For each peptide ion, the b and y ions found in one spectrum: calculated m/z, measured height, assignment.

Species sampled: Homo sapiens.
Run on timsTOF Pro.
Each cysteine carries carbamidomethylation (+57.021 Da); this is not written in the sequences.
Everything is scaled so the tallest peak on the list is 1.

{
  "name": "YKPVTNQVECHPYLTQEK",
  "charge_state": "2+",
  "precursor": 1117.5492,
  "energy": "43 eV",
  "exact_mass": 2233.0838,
  "masses": [1356.64, 1304.59, 1219.58, 1059.55, 1015.52, 930.50, 878.46, 831.44, 781.41, 618.35, 589.33, 505.26, 488.29, 404.21],
  "heights": [0.133, 0.120, 0.289, 0.120, 0.253, 0.361, 0.289, 0.626, 0.988, 0.133, 1.000, 0.145, 0.120, 0.518],
  "annotation": ["b11+", "y10+", "b10+", "b9+", "y8+", "b8+", "y7+", "b7+", "y6+", "y5+", "b5+", "y4+", "b4+", "y3+"]
}

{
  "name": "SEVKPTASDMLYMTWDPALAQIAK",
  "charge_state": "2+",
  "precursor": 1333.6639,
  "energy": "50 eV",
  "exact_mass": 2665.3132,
  "masses": [1159.57, 926.53, 915.44, 811.50, 713.38, 643.41, 642.35, 530.33, 459.29, 444.25, 316.15],
  "heights": [0.186, 0.424, 0.610, 0.864, 0.424, 0.407, 0.390, 0.424, 0.424, 0.220, 1.000],
  "annotation": ["b11+", "y9+", "b9+", "y8+", "b7+", "y6+", "b6+", "y5+", "y4+", "b4+", "b3+"]
}

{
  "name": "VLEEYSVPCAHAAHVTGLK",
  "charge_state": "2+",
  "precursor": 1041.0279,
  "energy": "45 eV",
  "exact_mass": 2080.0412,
  "masses": [1261.65, 1004.56, 933.53, 820.41, 796.47, 725.43, 721.34, 634.31, 517.33, 471.24, 418.27, 342.20, 317.22, 213.16],
  "heights": [0.133, 0.120, 0.711, 0.916, 0.253, 0.952, 0.253, 0.361, 0.277, 0.458, 0.578, 0.843, 1.000, 0.554],
  "annotation": ["y12+", "y10+", "y9+", "b7+", "y8+", "y7+", "b6+", "b5+", "y5+", "b4+", "y4+", "b3+", "y3+", "b2+"]
}

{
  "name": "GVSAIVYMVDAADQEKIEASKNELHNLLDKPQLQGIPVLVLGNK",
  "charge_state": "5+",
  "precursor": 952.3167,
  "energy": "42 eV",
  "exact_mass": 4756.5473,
  "masses": [1384.30, 1340.78, 1292.62, 1281.64, 1160.58, 1030.12, 960.47, 952.62, 916.55, 895.95, 839.53, 821.42, 802.50, 690.38, 643.41, 530.33, 527.32, 431.26, 428.25, 315.17, 261.16, 244.13],
  "heights": [0.370, 0.079, 0.346, 0.496, 0.087, 0.094, 0.465, 0.370, 0.299, 0.173, 0.346, 0.307, 0.433, 0.189, 0.252, 0.157, 0.512, 0.181, 0.599, 1.000, 0.079, 0.079],
  "annotation": ["y25++", "y24++", "b13+", "b24++", "b22++", "y19++", "b18++", "y9+", "y17++", "b17++", "y8+", "b8+", "y15++", "b7+", "y6+", "y5+", "b6+", "y4+", "b5+", "b4+", "y2+", "b3+"]
}

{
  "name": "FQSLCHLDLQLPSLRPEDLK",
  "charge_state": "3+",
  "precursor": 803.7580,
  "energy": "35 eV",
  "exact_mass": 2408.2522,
  "masses": [1242.59, 1132.08, 1075.54, 1067.57, 1054.59, 1024.05, 967.51, 904.98, 887.50, 870.50, 818.97, 773.34, 704.91, 678.34, 636.28, 621.80, 584.34, 527.80, 375.22, 363.17, 276.13, 260.20],
  "heights": [0.192, 0.567, 0.792, 0.267, 0.258, 0.417, 0.292, 0.300, 0.350, 0.192, 0.217, 0.400, 0.267, 0.433, 0.367, 0.467, 0.325, 1.000, 0.433, 0.608, 0.450, 0.617],
  "annotation": ["b10+", "b19++", "b18++", "y18++", "y9+", "y17++", "y16++", "b15++", "y15++", "y7+", "y14++", "b6+", "y12++", "b11++", "b5+", "b10++", "y10++", "y9++", "y3+", "b3+", "b2+", "y2+"]
}

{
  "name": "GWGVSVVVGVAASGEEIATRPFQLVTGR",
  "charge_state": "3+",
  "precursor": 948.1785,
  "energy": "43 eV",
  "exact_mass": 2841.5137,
  "masses": [1271.70, 1222.17, 1178.65, 1129.12, 1079.58, 1030.05, 1001.54, 952.01, 940.53, 917.52, 916.49, 880.97, 841.46, 837.45, 784.44, 744.42, 685.37, 673.40, 623.36, 587.84, 586.30, 537.31, 487.23, 459.26, 400.20, 244.11],
  "heights": [0.416, 0.407, 0.230, 1.000, 0.743, 0.593, 0.212, 0.522, 0.274, 0.089, 0.478, 0.425, 0.212, 0.336, 0.106, 0.089, 0.566, 0.097, 0.089, 0.089, 0.646, 0.239, 0.221, 0.089, 0.186, 0.487],
  "annotation": ["y25++", "y24++", "y23++", "y22++", "y21++", "y20++", "y19++", "y18++", "b10+", "y8+", "y17++", "y16++", "b9+", "y15++", "b8+", "y13++", "b7+", "y6+", "y11++", "y10++", "b6+", "y9++", "b5+", "y8++", "b4+", "b2+"]
}

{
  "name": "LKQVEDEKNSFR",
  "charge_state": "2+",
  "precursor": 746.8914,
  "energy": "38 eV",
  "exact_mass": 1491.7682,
  "masses": [1318.66, 1251.60, 1123.54, 1084.56, 1024.47, 970.52, 895.43, 842.43, 780.40, 713.38, 651.36, 598.36, 523.26, 469.31, 409.22, 370.24, 322.19, 242.19],
  "heights": [0.059, 0.302, 0.351, 0.283, 0.849, 0.156, 0.356, 0.234, 0.678, 0.356, 0.668, 0.293, 0.375, 1.000, 0.327, 0.668, 0.332, 0.371],
  "annotation": ["b11+", "y10+", "y9+", "b9+", "y8+", "b8+", "y7+", "b7+", "y6+", "b6+", "y5+", "b5+", "y4+", "b4+", "y3+", "b3+", "y2+", "b2+"]
}

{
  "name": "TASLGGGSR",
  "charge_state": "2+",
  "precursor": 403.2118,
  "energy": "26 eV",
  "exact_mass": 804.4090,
  "masses": [704.37, 633.33, 546.30, 487.25, 433.22, 376.19, 262.15, 260.12],
  "heights": [0.306, 0.963, 0.425, 0.351, 1.000, 0.157, 0.537, 0.194],
  "annotation": ["y8+", "y7+", "y6+", "b6+", "y5+", "y4+", "y2+", "b3+"]
}

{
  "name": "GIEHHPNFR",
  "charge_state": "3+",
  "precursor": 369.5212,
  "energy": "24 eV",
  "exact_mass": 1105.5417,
  "masses": [671.33, 670.34, 533.28, 525.27, 468.73, 436.23, 335.67, 322.19, 287.64],
  "heights": [0.213, 0.559, 1.000, 0.323, 0.614, 0.496, 0.181, 0.079, 0.708],
  "annotation": ["b6+", "y5+", "y4+", "y8++", "y7++", "y3+", "y5++", "y2+", "b5++"]
}

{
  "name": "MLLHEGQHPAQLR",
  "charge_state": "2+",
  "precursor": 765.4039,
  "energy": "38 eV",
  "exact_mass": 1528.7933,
  "masses": [1285.68, 1242.60, 1035.53, 946.46, 906.49, 849.47, 809.40, 721.41, 681.34, 624.32, 584.35, 495.27, 487.30, 245.13],
  "heights": [0.475, 0.293, 0.121, 0.444, 0.444, 0.364, 0.273, 0.849, 0.596, 0.606, 1.000, 0.364, 0.263, 0.242],
  "annotation": ["y11+", "b11+", "y9+", "b8+", "y8+", "y7+", "b7+", "y6+", "b6+", "b5+", "y5+", "b4+", "y4+", "b2+"]
}

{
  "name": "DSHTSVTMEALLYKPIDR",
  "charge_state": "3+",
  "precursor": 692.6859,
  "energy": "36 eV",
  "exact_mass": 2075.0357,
  "masses": [1285.61, 1217.69, 1172.53, 1088.65, 1059.44, 1017.61, 988.40, 904.53, 868.97, 859.36, 791.44, 774.93, 728.32, 725.39, 674.87, 628.38, 627.27, 609.35, 586.77, 544.83, 530.22, 528.20, 509.31, 500.28, 494.71, 452.77, 441.17, 430.18, 403.23, 396.22, 340.13, 290.15],
  "heights": [0.058, 0.211, 0.129, 0.135, 0.281, 0.181, 0.123, 0.591, 0.246, 0.485, 0.456, 0.339, 0.064, 0.257, 0.573, 0.667, 0.135, 0.363, 0.170, 0.655, 0.625, 0.298, 0.234, 1.000, 0.251, 0.351, 0.468, 0.515, 0.497, 0.228, 0.351, 0.281],
  "annotation": ["b12+", "y10+", "b11+", "y9+", "b10+", "y8+", "b9+", "y7+", "y15++", "b8+", "y6+", "y13++", "b7+", "y12++", "y11++", "y5+", "b6+", "y10++", "b11++", "y9++", "b10++", "b5+", "y8++", "y4+", "b9++", "y7++", "b4+", "b8++", "y3+", "y6++", "b3+", "y2+"]
}

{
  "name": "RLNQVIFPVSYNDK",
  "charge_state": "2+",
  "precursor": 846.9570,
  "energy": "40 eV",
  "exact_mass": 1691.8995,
  "masses": [1317.73, 1181.62, 1154.67, 1067.64, 969.47, 871.51, 822.40, 724.45, 626.28, 611.36, 539.25, 376.18, 262.14],
  "heights": [0.508, 0.424, 0.254, 0.169, 0.610, 0.746, 0.932, 0.831, 1.000, 0.712, 0.576, 0.831, 0.746],
  "annotation": ["b11+", "y10+", "b10+", "b9+", "y8+", "b7+", "y7+", "b6+", "y5+", "b5+", "y4+", "y3+", "y2+"]
}